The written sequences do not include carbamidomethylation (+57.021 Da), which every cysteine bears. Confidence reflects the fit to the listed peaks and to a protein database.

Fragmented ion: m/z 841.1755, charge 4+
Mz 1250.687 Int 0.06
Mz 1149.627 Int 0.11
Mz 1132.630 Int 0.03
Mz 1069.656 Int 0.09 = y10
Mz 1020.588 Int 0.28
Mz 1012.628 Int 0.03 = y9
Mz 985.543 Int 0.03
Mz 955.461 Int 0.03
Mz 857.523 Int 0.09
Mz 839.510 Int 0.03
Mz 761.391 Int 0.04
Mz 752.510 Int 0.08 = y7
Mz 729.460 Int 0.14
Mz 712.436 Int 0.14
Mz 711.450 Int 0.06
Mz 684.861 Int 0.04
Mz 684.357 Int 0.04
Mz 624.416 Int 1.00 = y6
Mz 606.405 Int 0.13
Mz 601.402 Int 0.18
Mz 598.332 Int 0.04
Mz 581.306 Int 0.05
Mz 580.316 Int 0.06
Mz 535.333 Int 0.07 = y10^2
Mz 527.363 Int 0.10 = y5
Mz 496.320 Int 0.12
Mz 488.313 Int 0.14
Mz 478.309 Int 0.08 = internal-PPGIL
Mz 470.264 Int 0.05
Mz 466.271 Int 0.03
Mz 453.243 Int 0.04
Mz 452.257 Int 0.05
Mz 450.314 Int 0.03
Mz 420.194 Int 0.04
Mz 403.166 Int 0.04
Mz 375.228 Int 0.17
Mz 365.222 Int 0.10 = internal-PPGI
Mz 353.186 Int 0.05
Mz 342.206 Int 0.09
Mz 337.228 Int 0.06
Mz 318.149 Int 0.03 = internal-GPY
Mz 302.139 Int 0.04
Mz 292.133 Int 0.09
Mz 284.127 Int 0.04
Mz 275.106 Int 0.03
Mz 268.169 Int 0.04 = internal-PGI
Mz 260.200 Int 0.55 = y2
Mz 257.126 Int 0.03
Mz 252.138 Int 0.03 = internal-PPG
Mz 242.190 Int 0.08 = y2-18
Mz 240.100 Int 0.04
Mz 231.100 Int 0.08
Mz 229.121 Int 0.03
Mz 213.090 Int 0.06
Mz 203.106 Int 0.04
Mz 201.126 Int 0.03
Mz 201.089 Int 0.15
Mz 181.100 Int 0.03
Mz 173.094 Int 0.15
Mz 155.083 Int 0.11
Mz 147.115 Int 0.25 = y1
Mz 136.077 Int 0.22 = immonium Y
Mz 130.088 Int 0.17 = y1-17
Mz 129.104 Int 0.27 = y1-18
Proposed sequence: NCQPNYWRNVIPDPSKYCGPYKPPGILK - 0.90
Bonds covered: 7 of 27
Species: Homo sapiens
Measured neutral mass: 3360.673 Da
Order taken from the database: N1-C18, P20-Y21, P24-I26

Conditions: Sampled organism(s): Homo sapiens. Proteolysis was carried out with trypsin. The fragmentation method was HCD.